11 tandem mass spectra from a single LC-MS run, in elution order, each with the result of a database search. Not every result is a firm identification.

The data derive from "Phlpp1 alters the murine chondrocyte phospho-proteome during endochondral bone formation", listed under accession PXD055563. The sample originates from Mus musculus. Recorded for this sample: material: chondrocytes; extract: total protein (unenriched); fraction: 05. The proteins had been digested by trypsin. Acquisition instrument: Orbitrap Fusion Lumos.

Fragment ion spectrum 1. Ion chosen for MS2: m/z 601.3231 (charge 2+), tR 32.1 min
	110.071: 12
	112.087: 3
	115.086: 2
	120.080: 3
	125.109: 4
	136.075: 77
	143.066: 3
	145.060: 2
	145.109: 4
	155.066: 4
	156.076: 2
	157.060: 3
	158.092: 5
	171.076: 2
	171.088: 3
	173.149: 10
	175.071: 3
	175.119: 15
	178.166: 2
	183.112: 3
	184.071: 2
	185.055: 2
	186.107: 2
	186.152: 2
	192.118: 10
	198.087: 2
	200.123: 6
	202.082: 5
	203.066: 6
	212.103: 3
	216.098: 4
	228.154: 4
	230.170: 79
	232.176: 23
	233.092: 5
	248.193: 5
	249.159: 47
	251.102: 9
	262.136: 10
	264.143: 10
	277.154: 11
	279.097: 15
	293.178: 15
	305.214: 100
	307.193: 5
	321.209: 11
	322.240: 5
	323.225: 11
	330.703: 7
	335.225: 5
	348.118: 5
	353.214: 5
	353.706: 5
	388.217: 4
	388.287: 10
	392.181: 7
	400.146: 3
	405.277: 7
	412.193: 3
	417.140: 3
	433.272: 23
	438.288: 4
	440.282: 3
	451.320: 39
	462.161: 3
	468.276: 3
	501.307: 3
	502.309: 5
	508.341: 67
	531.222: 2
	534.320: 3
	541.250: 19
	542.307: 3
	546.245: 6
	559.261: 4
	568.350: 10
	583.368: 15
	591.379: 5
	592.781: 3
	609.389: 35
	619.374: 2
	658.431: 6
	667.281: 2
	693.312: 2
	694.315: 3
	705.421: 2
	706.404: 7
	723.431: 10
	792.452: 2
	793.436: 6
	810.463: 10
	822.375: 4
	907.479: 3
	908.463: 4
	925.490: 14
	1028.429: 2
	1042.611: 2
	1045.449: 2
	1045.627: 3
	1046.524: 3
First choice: IYDSNTGK[TMTpro]
Reliability: secure
Chemical formula: C46[13C]7H85N11[15N]2O18
Mass error: +0.4 ppm
Bonds covered: 6 of 7
Annotated peaks: 305.214 tag ion, 136.075 imm. Y, 508.341 y_2, 249.159 a_2, 451.320 y_1, 609.389 y_3, 925.490 y_6, 277.154 b_2, 723.431 y_4, 810.463 y_5, 392.181 b_3, 706.404 y_4-NH3, 793.436 y_5-NH3, 353.706 y_4-NH3++, 591.379 y_3-H2O, 353.214 y_4-H2O++, 908.463 y_6-NH3, 907.479 y_6-H2O, 792.452 y_5-H2O, 705.421 y_4-H2O

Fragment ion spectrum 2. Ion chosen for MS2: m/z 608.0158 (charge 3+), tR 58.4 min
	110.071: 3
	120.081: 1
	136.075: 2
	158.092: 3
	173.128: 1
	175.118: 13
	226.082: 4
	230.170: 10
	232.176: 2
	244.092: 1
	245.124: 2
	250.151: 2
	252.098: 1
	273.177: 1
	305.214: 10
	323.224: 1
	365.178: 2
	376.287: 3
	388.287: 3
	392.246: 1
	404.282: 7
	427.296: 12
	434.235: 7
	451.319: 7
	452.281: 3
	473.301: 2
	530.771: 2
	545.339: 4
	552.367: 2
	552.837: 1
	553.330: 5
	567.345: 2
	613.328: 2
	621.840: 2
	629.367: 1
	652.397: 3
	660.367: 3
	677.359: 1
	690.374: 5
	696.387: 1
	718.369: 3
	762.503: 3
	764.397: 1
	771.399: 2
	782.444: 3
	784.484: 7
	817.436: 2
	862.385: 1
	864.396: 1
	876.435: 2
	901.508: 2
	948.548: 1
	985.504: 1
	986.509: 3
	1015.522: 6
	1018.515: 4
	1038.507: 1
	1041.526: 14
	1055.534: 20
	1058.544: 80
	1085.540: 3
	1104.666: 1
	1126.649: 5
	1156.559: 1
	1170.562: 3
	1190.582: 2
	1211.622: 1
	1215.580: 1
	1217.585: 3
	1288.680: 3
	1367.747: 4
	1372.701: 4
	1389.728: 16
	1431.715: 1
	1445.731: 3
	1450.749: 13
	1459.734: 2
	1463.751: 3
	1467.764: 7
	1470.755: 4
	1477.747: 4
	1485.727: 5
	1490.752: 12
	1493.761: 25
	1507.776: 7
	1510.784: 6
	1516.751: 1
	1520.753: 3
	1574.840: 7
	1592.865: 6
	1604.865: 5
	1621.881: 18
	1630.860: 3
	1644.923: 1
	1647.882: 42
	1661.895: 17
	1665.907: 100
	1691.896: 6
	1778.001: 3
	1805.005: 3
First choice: [TMTpro]-VYEGERPLTK[TMTpro] and a sodium ion in place of a proton (+21.982 Da), position not fixed by the fragments
Reliability: uncertain
Annotated peaks: 305.214 tag ion, 404.282 b_1, 451.319 y_1, 690.374 a_3, 718.369 b_3, 376.287 a_1, 762.503 y_4, 567.345 b_2, 530.771 b_6++, 136.075 imm. Y, 552.367 y_2, 677.359 b_9-H2O++, 1104.666 y_7, 552.837 y_7++

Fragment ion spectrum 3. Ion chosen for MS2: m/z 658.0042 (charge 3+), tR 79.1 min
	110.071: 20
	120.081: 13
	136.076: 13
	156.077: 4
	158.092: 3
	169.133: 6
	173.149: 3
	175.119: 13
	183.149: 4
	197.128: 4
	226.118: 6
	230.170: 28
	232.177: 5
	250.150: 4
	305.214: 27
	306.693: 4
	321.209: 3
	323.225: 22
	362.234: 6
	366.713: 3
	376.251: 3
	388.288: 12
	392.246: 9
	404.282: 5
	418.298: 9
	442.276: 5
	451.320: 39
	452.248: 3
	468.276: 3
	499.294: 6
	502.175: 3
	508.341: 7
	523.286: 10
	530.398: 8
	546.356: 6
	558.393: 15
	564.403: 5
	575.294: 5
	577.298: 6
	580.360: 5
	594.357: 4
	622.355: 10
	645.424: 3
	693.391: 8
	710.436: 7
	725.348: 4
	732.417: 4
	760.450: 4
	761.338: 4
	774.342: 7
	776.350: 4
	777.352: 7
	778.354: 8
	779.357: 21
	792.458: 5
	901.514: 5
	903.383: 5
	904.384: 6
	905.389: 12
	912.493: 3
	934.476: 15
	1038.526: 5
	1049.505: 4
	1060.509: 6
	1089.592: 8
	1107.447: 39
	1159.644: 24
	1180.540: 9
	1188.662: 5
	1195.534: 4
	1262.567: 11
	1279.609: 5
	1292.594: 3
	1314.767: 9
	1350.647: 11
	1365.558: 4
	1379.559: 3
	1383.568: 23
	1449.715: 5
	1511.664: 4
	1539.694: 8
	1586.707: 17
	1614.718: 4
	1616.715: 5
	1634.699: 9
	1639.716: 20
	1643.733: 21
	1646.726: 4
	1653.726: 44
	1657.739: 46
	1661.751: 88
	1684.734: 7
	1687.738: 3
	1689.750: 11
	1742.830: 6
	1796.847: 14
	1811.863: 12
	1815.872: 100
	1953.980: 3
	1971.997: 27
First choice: [TMTpro]-SMVAVMDSDTTGK[TMTpro] with a sodium ion in place of a proton (+21.982 Da); the site is not settled
Reliability: uncertain
Annotated peaks: 451.320 y_1, 305.214 tag ion, 1971.997 prec, 934.476 y_6, 1262.567 b_9, 1350.647 y_10, 622.355 b_3, 523.286 b_2, 1180.540 y_8, 392.246 b_1, 693.391 b_4, 508.341 y_2, 710.436 y_4, 1038.526 b_7, 1279.609 y_9, 792.458 b_5, 1449.715 y_11, 594.357 a_3, 1049.505 y_7

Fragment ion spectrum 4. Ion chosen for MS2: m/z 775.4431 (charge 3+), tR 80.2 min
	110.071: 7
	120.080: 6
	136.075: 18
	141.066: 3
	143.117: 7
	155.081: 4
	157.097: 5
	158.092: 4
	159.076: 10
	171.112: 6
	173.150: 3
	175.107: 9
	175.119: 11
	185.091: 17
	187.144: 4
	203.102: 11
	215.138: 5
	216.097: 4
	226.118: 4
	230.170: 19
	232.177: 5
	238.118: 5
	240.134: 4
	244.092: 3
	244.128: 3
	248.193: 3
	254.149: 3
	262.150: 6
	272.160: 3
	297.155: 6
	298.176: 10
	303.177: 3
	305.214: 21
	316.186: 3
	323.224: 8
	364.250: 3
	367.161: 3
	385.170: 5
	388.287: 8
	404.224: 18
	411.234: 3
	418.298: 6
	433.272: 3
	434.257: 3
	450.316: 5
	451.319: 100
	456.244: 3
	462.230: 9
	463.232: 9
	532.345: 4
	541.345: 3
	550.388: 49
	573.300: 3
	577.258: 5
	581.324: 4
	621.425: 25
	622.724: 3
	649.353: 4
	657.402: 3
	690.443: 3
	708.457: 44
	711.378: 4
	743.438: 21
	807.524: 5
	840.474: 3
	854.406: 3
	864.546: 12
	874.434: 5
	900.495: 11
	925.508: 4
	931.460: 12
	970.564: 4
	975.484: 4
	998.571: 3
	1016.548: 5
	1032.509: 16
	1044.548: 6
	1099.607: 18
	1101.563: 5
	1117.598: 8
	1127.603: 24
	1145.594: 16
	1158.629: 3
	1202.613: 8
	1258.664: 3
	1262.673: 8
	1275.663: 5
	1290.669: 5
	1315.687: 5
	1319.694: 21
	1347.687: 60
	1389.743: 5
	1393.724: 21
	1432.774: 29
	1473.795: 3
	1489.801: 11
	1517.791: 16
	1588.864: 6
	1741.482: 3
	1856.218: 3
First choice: TTLTGLRPGTEYGIGVSAVK[TMTpro]
Reliability: secure
Chemical formula: C97[13C]7H175N25[15N]2O32
Mass error: +0.1 ppm
Bonds covered: 12 of 19
Annotated peaks: 451.319 y_1, 1347.687 b_13, 550.388 y_2, 708.457 y_4, 621.425 y_3, 1127.603 b_11, 743.438 b_7, 305.214 tag ion, 1319.694 a_13, 1099.607 a_11, 136.075 imm. Y, 185.091 b_2-H2O, 1517.791 b_15, 864.546 y_6, 1489.801 a_15, 203.102 b_2, 159.076 TG internal, 298.176 b_3-H2O, 175.107 a_2, 1262.673 a_12, 143.117 GL-CO internal, 171.112 GL internal, 215.138 TL internal, 1290.669 b_12, 385.170 PGTE internal, 157.097 GV internal, 807.524 y_5, 226.118 GVS-H2O internal, 155.081 PG internal, 187.144 TL-CO internal, 254.149 LTG-H2O internal, 141.066 TG-H2O internal, 690.443 y_4-H2O, 272.160 LTG internal, 316.186 b_3, 244.128 GVS internal, 456.244 b_5-H2O

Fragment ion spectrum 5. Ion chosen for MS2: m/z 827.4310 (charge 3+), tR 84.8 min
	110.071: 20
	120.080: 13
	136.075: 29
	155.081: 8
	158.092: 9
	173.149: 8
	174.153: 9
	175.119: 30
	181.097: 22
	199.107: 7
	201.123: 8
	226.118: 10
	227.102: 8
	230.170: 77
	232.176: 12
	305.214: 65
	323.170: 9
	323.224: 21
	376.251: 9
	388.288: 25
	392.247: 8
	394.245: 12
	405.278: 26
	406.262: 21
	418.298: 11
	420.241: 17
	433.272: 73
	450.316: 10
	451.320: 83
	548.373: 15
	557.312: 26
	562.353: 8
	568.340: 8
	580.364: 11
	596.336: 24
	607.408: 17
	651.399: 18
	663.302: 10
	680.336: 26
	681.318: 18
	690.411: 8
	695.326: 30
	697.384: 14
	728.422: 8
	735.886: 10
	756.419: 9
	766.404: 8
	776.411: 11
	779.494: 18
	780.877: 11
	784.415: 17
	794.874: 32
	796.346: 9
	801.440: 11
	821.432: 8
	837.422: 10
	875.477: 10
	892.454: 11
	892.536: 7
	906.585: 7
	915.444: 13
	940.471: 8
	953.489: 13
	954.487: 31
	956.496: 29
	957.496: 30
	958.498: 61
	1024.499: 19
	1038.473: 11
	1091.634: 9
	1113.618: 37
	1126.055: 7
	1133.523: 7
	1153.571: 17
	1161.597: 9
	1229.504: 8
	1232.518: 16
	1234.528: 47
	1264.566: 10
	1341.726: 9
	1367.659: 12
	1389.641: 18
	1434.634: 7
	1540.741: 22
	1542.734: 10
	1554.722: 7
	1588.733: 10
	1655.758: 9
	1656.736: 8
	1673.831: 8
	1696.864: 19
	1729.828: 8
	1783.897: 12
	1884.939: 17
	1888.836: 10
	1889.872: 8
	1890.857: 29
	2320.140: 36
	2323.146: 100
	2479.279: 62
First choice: [TMTpro]-QYTSPEEIDAQLQAEK[TMTpro] with a sodium ion in place of a proton (+21.982 Da) (unlocalised)
Reliability: probable
Annotated peaks: 451.320 y_1, 433.272 b_1, 305.214 tag ion, 136.075 imm. Y, 405.278 a_1, 596.336 b_2, 1024.499 y_15++, 1696.864 y_12, 1389.641 b_9, 651.399 y_3, 784.415 b_4, 1884.939 y_14, 697.384 b_3, 1783.897 y_13, 892.454 y_13++, 580.364 y_2, 735.886 y_10++, 1588.733 b_11, 1341.726 y_9, 756.419 a_4, 1091.634 y_7, 568.340 a_2, 766.404 b_4-H2O, 821.432 prec-H2O+++, 562.353 y_2-H2O, 892.536 y_5

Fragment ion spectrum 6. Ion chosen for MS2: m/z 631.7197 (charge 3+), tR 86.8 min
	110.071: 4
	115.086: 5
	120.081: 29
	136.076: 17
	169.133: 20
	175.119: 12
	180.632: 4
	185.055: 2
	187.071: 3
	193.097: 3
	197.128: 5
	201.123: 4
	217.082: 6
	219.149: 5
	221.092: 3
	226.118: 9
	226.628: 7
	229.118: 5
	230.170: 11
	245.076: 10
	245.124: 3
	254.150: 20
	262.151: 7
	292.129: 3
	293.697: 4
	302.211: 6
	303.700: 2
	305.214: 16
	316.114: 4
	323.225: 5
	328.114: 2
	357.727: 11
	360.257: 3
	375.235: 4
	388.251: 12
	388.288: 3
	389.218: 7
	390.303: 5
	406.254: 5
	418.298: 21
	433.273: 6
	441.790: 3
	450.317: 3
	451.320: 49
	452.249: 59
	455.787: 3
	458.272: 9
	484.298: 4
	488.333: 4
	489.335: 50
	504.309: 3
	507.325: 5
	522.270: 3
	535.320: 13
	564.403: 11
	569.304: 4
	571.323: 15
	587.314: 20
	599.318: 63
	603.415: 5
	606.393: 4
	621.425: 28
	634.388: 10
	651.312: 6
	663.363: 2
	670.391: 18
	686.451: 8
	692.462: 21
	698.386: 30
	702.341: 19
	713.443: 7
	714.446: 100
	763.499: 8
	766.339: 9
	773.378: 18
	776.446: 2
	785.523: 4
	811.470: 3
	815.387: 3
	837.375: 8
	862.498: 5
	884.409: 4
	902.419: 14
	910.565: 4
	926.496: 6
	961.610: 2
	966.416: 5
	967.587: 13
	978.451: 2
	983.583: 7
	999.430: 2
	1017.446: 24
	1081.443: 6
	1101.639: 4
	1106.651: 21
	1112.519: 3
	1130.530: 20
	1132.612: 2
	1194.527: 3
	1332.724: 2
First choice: [TMTpro]-IAPQPVGYAAGLK[TMTpro]
Reliability: secure
Chemical formula: C76[13C]14H147N17[15N]4O22
Mass error: -0.4 ppm
Bonds covered: 10 of 12
Annotated peaks: 714.446 b_4, 489.335 b_2, 451.320 y_1, 621.425 y_3, 418.298 b_1, 692.462 y_4, 254.150 PVG internal, 136.076 imm. Y, 305.214 tag ion, 967.587 b_7, 564.403 y_2, 763.499 y_5, 686.451 a_4, 983.583 y_7, 390.303 a_1, 603.415 y_3-H2O, 910.565 b_6, 292.129 GYA internal

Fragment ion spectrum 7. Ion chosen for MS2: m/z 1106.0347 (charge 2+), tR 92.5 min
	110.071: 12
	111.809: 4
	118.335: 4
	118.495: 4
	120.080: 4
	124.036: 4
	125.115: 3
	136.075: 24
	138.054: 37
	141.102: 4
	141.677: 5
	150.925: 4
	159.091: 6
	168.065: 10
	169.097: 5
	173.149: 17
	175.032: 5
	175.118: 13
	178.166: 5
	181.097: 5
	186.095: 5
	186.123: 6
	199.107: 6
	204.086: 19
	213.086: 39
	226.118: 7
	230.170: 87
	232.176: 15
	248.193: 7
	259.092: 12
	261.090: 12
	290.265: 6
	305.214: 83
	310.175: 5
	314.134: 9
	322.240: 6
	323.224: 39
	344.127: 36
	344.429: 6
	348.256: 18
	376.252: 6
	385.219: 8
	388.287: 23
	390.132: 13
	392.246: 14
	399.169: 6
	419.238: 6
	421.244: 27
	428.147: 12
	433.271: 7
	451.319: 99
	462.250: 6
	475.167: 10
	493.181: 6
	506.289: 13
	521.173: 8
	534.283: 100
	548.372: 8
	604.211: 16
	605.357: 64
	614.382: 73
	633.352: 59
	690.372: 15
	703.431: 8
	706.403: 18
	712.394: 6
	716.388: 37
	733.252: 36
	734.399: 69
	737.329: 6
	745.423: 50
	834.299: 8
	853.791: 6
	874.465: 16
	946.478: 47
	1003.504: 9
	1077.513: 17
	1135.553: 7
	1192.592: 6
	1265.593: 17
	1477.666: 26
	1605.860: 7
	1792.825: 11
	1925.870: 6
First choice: [TMTpro]-NN[Deamidated]VTPDMMEEMYK[TMTpro]
Reliability: favoured
Lower-ranked matches: [TMTpro]-N[Deamidated]NVTPDMMEEMYK[TMTpro] (outside chance)
Too few site-determining ions to place the modification firmly.
Annotated peaks for the leading candidate: 534.283 b_2, 451.319 y_1, 305.214 tag ion, 614.382 y_2, 734.399 b_4, 605.357 a_3, 633.352 b_3, 745.423 y_3, 946.478 b_6, 213.086 PD internal, 716.388 b_4-H2O, 733.252 PDMMEE internal, 344.127 PDM internal, 1477.666 y_9, 136.075 imm. Y, 706.403 a_4, 1077.513 b_7, 1265.593 y_7, 604.211 PDMME internal, 874.465 y_4, 390.132 MEE internal, 506.289 a_2, 261.090 ME internal, 259.092 EE internal, 1792.825 y_12, 475.167 PDMM internal, 1003.504 y_5, 314.134 TPD internal, 521.173 MMEE internal, 199.107 TP internal, 181.097 TP-H2O internal

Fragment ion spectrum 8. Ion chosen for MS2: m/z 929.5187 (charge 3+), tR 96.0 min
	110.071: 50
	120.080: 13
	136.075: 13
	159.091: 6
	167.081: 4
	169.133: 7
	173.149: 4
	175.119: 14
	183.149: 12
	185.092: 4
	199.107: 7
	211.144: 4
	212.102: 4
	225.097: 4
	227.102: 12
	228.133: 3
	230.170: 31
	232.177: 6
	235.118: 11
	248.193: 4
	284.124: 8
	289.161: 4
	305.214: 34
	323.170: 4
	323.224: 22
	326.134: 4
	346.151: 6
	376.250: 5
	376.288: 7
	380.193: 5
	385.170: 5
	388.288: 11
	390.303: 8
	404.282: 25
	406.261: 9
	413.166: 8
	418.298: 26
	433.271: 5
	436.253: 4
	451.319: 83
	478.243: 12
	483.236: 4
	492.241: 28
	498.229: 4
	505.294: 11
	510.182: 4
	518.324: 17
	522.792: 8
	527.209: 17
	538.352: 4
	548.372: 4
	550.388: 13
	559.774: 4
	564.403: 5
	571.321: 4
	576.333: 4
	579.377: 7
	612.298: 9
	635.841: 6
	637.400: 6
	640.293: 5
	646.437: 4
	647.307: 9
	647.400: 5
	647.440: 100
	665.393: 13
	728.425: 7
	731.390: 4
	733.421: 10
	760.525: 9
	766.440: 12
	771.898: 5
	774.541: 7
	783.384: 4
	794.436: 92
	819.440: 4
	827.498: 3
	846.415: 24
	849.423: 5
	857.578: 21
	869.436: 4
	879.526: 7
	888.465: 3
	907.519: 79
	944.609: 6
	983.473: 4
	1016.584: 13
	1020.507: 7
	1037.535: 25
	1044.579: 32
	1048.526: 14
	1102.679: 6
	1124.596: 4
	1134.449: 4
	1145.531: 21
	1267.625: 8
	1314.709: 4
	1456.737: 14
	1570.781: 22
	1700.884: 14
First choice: [TMTpro]-VNFEIHPEGENISASPLPVK[TMTpro] selected as M+1
Reliability: secure
Chemical formula: C114[13C]14H203N27[15N]4O37
Bonds covered: 17 of 19
Annotated peaks: 647.440 y_3, 794.436 b_4, 451.319 y_1, 907.519 b_5, 110.071 imm. H, 305.214 tag ion, 1044.579 b_6, 404.282 b_1, 1570.781 b_11, 857.578 y_5, 518.324 b_2, 527.209 PEGEN internal, 1456.737 b_10, 665.393 b_3, 120.080 imm. F, 1016.584 a_6, 550.388 y_2, 766.440 a_4, 227.102 PE internal, 183.149 PL-CO internal, 235.118 HP internal, 760.525 y_4, 284.124 PEG internal, 522.792 b_6++, 413.166 PEGE internal, 199.107 PE-CO internal, 376.288 a_1, 879.526 a_5, 637.400 a_3, 944.609 y_6, 635.841 b_8++, 1102.679 y_8, 640.293 PEGENI internal, 380.193 EIH internal, 211.144 PL internal, 1124.596 b_7-NH3, 185.092 SP internal, 571.321 b_7++, 167.081 SP-H2O internal, 228.133 NI internal

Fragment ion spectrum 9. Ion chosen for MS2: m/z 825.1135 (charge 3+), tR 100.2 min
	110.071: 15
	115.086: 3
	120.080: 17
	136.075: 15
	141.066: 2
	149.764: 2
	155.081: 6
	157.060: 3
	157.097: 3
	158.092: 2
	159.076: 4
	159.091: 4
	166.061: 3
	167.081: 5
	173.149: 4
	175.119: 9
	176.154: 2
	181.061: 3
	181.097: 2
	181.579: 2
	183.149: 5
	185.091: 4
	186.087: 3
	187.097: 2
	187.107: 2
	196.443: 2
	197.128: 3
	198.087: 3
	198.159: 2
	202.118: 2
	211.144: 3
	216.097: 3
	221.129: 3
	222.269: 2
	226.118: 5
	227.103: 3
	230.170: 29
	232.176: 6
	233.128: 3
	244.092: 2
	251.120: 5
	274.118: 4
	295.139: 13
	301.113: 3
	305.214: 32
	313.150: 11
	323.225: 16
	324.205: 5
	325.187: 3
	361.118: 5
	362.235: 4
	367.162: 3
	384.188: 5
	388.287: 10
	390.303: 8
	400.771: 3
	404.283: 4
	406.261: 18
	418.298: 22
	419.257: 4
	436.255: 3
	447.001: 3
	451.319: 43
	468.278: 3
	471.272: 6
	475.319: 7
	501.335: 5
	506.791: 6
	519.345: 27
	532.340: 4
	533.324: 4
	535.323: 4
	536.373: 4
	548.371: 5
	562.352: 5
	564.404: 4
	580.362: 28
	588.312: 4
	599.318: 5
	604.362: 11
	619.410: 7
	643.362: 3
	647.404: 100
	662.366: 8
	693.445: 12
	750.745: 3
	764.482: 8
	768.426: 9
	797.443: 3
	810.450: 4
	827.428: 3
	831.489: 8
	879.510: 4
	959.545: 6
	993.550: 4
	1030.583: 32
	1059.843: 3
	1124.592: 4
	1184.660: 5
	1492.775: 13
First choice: [TMTpro]-TIQPSQAATFMNDAIEK[TMTpro]
Reliability: secure
Chemical formula: C96[13C]14H179N23[15N]4O34S
Mass error: +0.3 ppm
Bonds covered: 13 of 16
Annotated peaks: 647.404 b_3, 451.319 y_1, 305.214 tag ion, 1030.583 b_7, 580.362 y_2, 519.345 b_2, 406.261 b_1, 120.080 imm. F, 295.139 QPS-H2O internal, 693.445 y_3, 313.150 QPS internal, 764.482 y_4, 831.489 b_5, 619.410 a_3, 959.545 b_6, 226.118 QP internal, 384.188 PSQA internal, 562.352 y_2-H2O, 501.335 b_2-H2O, 361.118 MND internal, 167.081 PS-H2O internal, 1184.660 b_9-H2O, 993.550 y_6, 879.510 y_5, 1124.592 y_7, 185.091 PS internal, 301.113 NDA internal, 157.097 PS-CO internal, 216.097 SQ internal, 198.087 SQ-H2O internal

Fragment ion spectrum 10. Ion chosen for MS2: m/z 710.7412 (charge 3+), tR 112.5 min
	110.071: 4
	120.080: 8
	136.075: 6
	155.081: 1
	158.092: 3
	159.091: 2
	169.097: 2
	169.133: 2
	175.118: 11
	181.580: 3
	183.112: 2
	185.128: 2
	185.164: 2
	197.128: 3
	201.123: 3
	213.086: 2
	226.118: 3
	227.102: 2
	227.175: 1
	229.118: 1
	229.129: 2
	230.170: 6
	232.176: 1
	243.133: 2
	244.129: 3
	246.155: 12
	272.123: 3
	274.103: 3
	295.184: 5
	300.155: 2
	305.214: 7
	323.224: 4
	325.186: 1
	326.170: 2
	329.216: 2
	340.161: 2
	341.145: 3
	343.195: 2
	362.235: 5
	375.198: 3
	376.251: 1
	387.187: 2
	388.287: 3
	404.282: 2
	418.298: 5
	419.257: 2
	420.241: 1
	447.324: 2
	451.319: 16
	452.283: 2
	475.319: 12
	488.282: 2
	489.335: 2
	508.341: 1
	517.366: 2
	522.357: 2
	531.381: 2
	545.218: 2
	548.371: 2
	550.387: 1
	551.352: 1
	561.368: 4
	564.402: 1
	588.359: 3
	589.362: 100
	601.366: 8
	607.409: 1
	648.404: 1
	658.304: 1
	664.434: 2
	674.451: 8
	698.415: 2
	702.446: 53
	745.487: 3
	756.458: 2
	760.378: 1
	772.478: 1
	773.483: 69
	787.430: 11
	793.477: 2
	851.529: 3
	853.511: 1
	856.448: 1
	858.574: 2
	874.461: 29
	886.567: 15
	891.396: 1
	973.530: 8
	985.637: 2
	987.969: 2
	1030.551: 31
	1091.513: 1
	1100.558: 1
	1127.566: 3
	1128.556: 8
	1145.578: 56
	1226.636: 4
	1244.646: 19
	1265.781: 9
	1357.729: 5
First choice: [TMTpro]-GLNIALVN[Deamidated]GVSGELLEAR
Reliability: probable
Chemical formula: C87[13C]7H161N23[15N]2O30
Mass error: +0.0 ppm
Bonds covered: 16 of 17
Annotated peaks: 589.362 b_3, 773.483 b_5, 1145.578 y_11, 702.446 b_4, 1030.551 y_10, 874.461 y_8, 1244.646 y_12, 886.567 b_6, 475.319 b_2, 246.155 y_2, 175.118 y_1, 787.430 y_7, 973.530 y_9, 674.451 a_4, 1128.556 y_11-NH3, 601.366 y_5, 305.214 tag ion, 1357.729 y_13, 362.235 b_1, 1226.636 y_12-H2O, 561.368 a_3, 1127.566 y_11-H2O, 375.198 y_3, 274.103 SGE internal, 158.092 y_1-NH3, 226.118 GVS-H2O internal, 745.487 a_5, 272.123 VN[Deamidated]G internal, 244.129 GVS internal, 300.155 GEL internal, 488.282 y_4, 387.187 SGEL internal, 985.637 b_7, 243.133 EL internal, 756.458 b_5-NH3, 858.574 a_6, 229.129 y_2-NH3, 447.324 a_2, 185.128 IA internal, 227.175 LL internal, 856.448 y_8-H2O

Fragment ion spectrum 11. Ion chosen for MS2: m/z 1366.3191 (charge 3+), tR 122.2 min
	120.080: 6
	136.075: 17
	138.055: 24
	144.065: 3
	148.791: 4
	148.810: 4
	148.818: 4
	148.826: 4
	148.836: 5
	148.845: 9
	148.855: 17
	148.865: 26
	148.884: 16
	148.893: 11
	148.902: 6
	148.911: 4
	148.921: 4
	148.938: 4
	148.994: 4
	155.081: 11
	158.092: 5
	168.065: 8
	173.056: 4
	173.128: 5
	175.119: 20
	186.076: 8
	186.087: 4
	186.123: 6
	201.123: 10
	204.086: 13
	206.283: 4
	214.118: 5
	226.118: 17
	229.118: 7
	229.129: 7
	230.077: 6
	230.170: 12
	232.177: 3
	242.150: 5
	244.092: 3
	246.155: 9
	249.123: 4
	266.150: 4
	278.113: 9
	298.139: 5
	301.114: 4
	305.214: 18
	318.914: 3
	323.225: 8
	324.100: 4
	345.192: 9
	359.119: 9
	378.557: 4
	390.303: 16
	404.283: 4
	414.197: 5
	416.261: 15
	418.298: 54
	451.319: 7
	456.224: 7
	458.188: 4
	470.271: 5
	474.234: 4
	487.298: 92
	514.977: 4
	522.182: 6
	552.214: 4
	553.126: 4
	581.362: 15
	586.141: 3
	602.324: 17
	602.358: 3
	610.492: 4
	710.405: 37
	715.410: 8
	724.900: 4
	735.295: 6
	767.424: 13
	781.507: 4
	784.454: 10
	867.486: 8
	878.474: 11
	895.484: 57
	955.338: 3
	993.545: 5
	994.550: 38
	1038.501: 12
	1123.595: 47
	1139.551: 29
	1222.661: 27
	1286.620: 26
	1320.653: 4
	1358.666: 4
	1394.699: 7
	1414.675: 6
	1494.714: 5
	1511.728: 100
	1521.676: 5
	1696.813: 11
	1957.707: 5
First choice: [TMTpro]-IYEGQVEVN[Deamidated]GGEYNVESIDGQPGAFTC[Carbamidomethyl]YLDAGLAR
Reliability: probable
Chemical formula: C173[13C]7H271N43[15N]2O62S
Mass error: +0.5 ppm
Bonds covered: 22 of 34
Annotated peaks: 1511.728 y_14, 487.298 y_5, 895.484 b_5, 418.298 b_1, 1123.595 b_7, 994.550 b_6, 710.405 b_3, 1139.551 y_10, 1222.661 b_8, 1286.620 y_11, 175.119 y_1, 305.214 tag ion, 226.118 QP internal, 602.324 y_6, 136.075 imm. Y, 390.303 a_1, 581.362 b_2, 416.261 y_4, 767.424 b_4, 1038.501 y_9, 878.474 y_8, 155.081 PG internal, 1696.813 y_16, 201.123 SI internal, 278.113 YN internal, 246.155 y_2, 359.119 N[Deamidated]GGE internal, 867.486 a_5, 715.410 y_7, 229.118 VE internal, 229.129 y_2-NH3, 1394.699 b_10, 1414.675 y_13, 120.080 imm. F, 186.123 NV-CO internal, 230.077 N[Deamidated]GG internal, 242.150 AGL internal, 214.118 NV internal, 1494.714 y_14-NH3, 173.128 SI-CO internal, 414.197 EGQV internal, 158.092 y_1-NH3, 470.271 y_5-NH3, 301.114 DGQ internal, 186.087 GQ internal, 173.056 N[Deamidated]G internal, 552.214 C[Carbamidomethyl]YLD internal, 324.100 C[Carbamidomethyl]Y internal, 474.234 PGAFT internal, 1320.653 b_9-NH3, 249.123 FT internal, 244.092 GGE internal